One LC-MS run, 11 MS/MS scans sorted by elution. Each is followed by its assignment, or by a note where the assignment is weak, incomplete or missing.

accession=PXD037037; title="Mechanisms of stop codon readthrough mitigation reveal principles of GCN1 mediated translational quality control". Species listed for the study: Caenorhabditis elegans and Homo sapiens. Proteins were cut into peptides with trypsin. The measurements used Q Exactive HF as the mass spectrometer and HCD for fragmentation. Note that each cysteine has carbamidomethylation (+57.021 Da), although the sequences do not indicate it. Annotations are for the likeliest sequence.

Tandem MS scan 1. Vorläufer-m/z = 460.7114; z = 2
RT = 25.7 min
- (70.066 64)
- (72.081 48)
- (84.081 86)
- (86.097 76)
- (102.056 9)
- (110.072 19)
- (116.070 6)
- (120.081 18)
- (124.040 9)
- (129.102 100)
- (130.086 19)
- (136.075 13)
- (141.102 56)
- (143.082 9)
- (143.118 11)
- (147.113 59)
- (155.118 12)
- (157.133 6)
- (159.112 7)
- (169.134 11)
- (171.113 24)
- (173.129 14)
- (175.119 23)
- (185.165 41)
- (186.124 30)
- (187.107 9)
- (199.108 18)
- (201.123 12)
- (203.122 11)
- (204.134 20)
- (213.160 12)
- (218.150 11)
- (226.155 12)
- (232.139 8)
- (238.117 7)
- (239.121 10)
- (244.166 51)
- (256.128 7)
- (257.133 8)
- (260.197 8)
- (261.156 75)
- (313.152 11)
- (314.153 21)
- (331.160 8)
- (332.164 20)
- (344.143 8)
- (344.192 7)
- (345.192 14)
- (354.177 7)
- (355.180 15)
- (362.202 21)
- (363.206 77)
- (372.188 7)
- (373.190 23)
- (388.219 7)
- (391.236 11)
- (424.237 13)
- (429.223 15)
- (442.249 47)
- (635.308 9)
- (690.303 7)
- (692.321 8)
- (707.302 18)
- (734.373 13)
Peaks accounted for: no assignments
Leading candidate: no peptide assigned

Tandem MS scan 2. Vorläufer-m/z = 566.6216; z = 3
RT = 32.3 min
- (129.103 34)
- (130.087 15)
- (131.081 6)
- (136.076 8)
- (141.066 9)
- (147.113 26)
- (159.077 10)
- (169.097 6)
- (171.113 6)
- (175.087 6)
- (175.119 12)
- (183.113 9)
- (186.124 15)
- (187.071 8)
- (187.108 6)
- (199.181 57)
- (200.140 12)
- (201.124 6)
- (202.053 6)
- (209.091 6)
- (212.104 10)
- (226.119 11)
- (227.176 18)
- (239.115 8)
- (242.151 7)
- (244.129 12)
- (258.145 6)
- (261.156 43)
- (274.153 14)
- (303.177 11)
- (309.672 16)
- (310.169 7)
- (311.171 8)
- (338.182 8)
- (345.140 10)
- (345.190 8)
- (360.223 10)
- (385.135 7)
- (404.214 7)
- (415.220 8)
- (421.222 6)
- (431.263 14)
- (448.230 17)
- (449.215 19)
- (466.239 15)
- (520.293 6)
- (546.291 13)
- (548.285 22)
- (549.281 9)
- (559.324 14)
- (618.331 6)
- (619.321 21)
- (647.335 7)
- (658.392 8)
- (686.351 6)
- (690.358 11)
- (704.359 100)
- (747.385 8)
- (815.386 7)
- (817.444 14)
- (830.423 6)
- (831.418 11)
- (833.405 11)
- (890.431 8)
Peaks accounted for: 129.103 y1-H2O, 130.087 y1-NH3, 147.113 y1, 183.113 b2-H2O, 201.124 b2, 258.145 y2-H2O, 647.335 y5, 686.351 y6-H2O, 704.359 y6, 817.444 y7
Leading candidate: SLSLTDDFLGKNEEK with an M+2 precursor
ID confidence: fairly high, 90%

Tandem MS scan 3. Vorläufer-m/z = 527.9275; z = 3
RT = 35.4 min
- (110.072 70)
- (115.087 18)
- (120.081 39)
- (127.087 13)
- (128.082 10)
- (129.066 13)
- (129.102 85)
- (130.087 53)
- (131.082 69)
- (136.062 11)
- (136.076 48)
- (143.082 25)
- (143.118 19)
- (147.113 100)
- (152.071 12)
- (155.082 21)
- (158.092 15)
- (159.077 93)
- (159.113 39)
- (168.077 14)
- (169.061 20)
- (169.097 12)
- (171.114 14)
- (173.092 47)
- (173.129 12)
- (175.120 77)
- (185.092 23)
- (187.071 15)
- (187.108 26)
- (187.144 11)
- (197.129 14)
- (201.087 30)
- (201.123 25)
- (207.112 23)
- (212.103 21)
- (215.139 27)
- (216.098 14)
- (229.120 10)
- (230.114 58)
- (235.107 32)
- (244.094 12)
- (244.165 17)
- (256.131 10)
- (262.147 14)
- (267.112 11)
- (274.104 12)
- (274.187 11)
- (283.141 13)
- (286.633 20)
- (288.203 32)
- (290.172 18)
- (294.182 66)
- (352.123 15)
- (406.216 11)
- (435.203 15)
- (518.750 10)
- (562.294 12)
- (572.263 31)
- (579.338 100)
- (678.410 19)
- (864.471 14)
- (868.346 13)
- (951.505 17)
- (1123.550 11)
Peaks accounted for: 110.072 immonium H, 131.082 a2, 158.092 y1-NH3, 159.077 b2, 175.120 y1, 212.103 b3-H2O, 216.098 SAG internal, 230.114 b3, 244.094 AGD internal, 274.104 SGE internal, 274.187 y2, 283.141 b4-H2O, 290.172 y5²⁺, 579.338 y5, 678.410 y6, 864.471 y8, 951.505 y9, 1123.550 y11
Leading candidate: SAAASAGDSGEVPAHVR
ID confidence: high, 99%
Specificity: one end was not made by the enzyme

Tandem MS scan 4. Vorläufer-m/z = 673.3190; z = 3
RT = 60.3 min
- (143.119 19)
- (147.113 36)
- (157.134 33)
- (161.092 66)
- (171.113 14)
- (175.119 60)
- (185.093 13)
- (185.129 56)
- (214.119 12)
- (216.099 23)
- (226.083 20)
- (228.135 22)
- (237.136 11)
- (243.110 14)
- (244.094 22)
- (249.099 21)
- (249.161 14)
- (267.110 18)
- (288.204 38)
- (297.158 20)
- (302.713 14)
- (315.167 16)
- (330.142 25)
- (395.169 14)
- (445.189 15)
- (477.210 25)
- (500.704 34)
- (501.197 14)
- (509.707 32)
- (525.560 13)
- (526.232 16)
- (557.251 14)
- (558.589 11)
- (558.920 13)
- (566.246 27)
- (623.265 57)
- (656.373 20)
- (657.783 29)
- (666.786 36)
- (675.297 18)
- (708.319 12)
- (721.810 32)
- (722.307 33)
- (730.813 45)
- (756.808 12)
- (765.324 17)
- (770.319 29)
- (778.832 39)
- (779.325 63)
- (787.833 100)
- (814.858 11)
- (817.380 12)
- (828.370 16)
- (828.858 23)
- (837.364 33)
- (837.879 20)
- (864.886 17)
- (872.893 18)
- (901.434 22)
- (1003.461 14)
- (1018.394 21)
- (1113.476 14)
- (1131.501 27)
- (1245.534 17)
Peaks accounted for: 143.119 VA-CO internal, 157.134 AL-CO internal, 161.092 y2, 171.113 VA internal, 185.129 AL internal, 214.119 NV internal, 216.099 SQ internal, 226.083 NE-H2O internal, 228.135 LN internal, 243.110 QN internal, 244.094 NE internal, 249.099 b2-H2O, 267.110 b2, 297.158 LNS-H2O internal, 315.167 LNS internal, 330.142 NSQ internal, 395.169 b3, 445.189 b7²⁺, 500.704 b8-H2O²⁺, 501.197 b8-NH3²⁺, 509.707 b8²⁺, 566.246 b9²⁺, 623.265 b10²⁺, 657.783 b11-H2O²⁺, 666.786 b11²⁺, 721.810 b12-H2O²⁺, 722.307 b12-NH3²⁺, 730.813 b12²⁺, 778.832 b13-H2O²⁺, 779.325 b13-NH3²⁺, 787.833 b13²⁺, 828.370 b14-H2O²⁺, 828.858 b14-NH3²⁺, 837.364 b14²⁺, 872.893 b15²⁺, 1018.394 b8, 1113.476 b9-H2O, 1131.501 b9, 1245.534 b10
Leading candidate: EHQEHNNELNSQNVALAA
ID confidence: high, 99%
Specificity: one end was not made by the enzyme

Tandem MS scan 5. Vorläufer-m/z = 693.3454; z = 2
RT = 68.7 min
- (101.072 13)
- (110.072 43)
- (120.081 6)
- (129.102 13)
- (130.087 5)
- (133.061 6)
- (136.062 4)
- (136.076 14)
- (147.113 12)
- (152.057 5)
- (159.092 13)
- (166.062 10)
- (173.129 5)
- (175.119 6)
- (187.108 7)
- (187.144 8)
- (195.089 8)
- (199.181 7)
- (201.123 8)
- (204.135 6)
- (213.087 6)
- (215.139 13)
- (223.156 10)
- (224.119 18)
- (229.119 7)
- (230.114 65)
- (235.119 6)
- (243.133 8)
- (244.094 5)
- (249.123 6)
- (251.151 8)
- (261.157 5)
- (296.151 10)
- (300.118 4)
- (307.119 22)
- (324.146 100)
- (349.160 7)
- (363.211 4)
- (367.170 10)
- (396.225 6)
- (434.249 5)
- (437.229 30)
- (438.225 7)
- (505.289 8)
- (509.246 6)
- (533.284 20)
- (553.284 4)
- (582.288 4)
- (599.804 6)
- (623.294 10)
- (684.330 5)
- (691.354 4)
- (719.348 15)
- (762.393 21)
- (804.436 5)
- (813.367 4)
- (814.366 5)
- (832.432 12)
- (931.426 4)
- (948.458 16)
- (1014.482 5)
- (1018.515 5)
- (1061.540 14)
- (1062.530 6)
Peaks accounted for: 110.072 immonium H, 120.081 immonium F, 136.076 immonium Y, 175.119 y1, 230.114 b3, 349.160 b4-H2O, 367.170 b4, 684.330 precursor-NH3²⁺, 719.348 y5, 832.432 y6, 1018.515 y8
Leading candidate: SAAHADISFYFR with an M+1 precursor
ID confidence: low, 40%

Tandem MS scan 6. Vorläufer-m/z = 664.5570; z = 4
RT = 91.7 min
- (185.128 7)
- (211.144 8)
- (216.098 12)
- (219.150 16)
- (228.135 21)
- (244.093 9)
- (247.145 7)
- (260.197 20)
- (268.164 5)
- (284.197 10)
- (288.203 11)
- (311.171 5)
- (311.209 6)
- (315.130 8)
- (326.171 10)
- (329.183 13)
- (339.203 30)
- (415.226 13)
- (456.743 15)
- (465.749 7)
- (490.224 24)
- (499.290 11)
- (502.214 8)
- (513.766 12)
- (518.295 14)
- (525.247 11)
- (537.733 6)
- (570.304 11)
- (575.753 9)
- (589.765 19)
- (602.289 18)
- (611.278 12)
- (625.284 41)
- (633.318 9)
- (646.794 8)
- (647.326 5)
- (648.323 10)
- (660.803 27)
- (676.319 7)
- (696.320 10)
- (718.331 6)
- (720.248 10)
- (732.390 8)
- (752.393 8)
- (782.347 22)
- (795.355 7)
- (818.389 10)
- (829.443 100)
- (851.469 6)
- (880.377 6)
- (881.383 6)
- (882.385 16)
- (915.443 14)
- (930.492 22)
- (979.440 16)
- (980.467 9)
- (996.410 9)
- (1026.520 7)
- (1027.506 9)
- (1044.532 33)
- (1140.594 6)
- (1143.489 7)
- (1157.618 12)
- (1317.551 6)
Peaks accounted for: 219.150 a2, 244.093 AGD internal, 247.145 b2, 260.197 y2, 315.130 AAGD internal, 326.171 DIP internal, 490.224 y9²⁺, 525.247 b9²⁺, 589.765 b10²⁺, 625.284 b11²⁺, 648.323 y6, 660.803 b12²⁺, 696.320 b13²⁺, 782.347 b15²⁺, 795.355 y7, 818.389 y8-CH4SO, 882.385 y8, 915.443 y9-CH4SO, 979.440 y9
Leading candidate: VFGDQHHLDEAAAGDIPSM[+15.9949]SADDLK
ID confidence: high, 99%
Specificity: one end was not made by the enzyme

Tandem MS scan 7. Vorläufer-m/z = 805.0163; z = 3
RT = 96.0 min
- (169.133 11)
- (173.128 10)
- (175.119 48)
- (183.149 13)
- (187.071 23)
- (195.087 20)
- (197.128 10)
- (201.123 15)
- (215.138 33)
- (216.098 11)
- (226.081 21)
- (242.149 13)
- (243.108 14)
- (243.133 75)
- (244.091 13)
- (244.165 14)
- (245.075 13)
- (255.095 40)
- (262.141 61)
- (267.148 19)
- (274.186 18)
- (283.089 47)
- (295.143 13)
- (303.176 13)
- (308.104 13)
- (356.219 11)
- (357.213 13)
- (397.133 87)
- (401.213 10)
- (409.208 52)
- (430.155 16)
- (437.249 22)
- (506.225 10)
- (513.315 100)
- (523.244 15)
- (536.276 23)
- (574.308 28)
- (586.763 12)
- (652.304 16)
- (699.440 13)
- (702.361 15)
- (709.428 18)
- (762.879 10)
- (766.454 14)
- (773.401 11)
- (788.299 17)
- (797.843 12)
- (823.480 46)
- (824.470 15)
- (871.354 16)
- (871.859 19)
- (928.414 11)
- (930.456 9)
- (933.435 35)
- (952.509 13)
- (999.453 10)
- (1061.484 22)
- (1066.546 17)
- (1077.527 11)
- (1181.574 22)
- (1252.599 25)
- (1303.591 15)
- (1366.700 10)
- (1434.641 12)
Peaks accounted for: 175.119 y1, 187.071 b2, 274.186 y2, 430.155 b4, 437.249 y3, 574.308 y4, 586.763 y9-NH3²⁺, 652.304 y10²⁺, 702.361 y5, 773.401 y6, 797.843 y12²⁺, 933.435 y7, 1061.484 y8, 1303.591 y10, 1434.641 y11
Leading candidate: ADENQLFCMNQQCAQHYVR with an M+1 precursor
ID confidence: high, 99%

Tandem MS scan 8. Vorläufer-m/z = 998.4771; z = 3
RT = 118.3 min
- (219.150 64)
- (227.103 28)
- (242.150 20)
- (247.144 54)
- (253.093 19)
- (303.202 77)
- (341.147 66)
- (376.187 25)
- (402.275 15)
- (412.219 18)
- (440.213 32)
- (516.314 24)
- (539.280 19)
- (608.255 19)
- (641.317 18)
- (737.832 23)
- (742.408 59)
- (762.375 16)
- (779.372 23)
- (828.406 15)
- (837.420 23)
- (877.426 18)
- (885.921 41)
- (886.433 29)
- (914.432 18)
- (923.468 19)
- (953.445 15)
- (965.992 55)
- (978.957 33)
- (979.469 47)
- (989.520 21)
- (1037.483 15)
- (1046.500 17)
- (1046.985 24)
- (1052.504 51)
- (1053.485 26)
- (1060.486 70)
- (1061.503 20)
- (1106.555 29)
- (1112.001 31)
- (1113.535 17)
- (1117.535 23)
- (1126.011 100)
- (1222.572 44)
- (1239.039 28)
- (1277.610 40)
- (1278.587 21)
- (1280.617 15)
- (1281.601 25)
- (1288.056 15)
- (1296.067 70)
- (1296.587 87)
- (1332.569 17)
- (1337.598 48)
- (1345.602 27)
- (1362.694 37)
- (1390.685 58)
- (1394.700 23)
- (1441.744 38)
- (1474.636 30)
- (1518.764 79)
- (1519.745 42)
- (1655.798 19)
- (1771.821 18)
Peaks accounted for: 219.150 a2, 227.103 EP internal, 242.150 QI internal, 247.144 b2, 253.093 HN[+0.9840] internal, 303.202 y3, 341.147 PEN internal, 376.187 b3, 402.275 y4, 440.213 PENV internal, 516.314 y5, 539.280 PENVV internal, 737.832 y13²⁺, 742.408 y7, 828.406 b13²⁺, 877.426 b14-NH3²⁺, 885.921 b14²⁺, 914.432 b15²⁺, 923.468 b7, 978.957 b16²⁺, 1052.504 b8, 1060.486 b17²⁺, 1113.535 y19²⁺, 1126.011 b18²⁺, 1222.572 y11, 1239.039 b20²⁺, 1277.610 b10, 1296.067 b21²⁺, 1337.598 y12, 1345.602 b22²⁺, 1362.694 a11, 1390.685 b11, 1474.636 y13, 1518.764 b12, 1655.798 b13
Leading candidate: VFEYIDREPQIQHN[+0.9840]GEYMPENVVGK with an M+1 precursor
ID confidence: fairly high, 90%

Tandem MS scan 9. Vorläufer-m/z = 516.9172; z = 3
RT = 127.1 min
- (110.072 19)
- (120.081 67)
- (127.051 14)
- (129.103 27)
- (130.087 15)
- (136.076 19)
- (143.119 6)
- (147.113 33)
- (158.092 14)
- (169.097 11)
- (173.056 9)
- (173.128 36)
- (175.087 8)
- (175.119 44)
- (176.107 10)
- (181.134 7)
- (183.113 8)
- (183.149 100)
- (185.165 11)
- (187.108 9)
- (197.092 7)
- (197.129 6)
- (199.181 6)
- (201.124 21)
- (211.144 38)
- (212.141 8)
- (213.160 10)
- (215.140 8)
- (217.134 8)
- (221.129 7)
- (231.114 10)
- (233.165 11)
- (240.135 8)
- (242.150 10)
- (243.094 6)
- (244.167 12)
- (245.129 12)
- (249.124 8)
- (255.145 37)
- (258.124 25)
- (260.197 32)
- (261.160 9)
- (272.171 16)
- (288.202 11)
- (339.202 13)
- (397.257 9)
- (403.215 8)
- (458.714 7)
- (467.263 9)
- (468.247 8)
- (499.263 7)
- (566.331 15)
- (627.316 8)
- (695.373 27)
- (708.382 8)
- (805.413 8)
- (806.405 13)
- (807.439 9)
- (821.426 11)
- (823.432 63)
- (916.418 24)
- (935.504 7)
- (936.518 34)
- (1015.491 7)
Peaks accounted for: 110.072 immonium H, 120.081 immonium F, 129.103 y1-H2O, 130.087 y1-NH3, 147.113 y1, 173.056 b2, 260.197 y2, 397.257 y3, 458.714 y7²⁺, 627.316 y5, 916.418 y7, 1015.491 y8
Leading candidate: GDLFTVSW[+15.9949]DDHLK
ID confidence: medium, 75%

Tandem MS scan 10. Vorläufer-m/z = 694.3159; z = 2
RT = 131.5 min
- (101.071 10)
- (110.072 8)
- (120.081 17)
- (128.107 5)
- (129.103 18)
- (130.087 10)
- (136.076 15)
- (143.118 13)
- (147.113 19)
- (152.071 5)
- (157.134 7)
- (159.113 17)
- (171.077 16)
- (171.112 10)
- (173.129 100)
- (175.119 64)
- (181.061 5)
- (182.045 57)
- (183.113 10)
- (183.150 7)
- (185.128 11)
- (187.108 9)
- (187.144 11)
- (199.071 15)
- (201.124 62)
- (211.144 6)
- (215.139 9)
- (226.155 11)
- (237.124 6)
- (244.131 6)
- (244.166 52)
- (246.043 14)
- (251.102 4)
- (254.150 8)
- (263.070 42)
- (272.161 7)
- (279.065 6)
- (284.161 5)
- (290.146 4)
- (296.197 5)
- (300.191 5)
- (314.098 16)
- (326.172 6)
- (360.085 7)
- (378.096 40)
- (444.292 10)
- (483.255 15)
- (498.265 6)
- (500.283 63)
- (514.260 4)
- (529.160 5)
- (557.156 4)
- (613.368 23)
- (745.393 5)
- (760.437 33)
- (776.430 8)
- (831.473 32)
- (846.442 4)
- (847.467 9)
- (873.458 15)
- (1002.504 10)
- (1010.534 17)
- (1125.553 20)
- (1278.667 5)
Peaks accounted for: no assignments
Leading candidate: not identified

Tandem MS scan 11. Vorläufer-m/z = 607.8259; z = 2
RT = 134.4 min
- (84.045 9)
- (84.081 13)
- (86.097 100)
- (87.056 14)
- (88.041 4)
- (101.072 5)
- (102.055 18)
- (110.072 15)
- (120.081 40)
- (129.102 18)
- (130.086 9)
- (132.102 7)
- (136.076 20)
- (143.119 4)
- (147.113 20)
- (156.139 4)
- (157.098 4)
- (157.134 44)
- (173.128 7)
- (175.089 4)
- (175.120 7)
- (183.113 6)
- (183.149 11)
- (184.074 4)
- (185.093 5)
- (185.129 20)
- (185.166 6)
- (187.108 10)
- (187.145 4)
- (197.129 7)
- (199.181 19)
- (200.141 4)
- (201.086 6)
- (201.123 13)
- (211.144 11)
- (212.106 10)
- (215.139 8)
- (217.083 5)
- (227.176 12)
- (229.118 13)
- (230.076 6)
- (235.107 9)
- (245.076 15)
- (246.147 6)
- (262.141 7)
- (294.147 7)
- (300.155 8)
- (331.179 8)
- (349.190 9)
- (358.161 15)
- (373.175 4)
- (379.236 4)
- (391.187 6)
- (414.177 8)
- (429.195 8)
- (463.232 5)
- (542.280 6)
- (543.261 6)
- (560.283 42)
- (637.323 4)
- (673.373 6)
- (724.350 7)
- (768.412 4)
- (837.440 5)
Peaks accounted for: 84.045 immonium E-H2O, 84.081 immonium K-NH3, 86.097 immonium L/I, 87.056 immonium N, 88.041 immonium D, 102.055 immonium E, 129.102 y1-H2O, 130.086 y1-NH3, 147.113 y1, 157.134 a2, 185.129 b2, 300.155 b3, 331.179 y2-H2O, 349.190 y2, 358.161 LDE internal, 414.177 PNW[+15.9949] internal, 429.195 b4, 463.232 y3, 542.280 b5, 543.261 y4-NH3, 560.283 y4, 673.373 y5
Leading candidate: ALDELIPNW[+15.9949]K
ID confidence: medium, 75%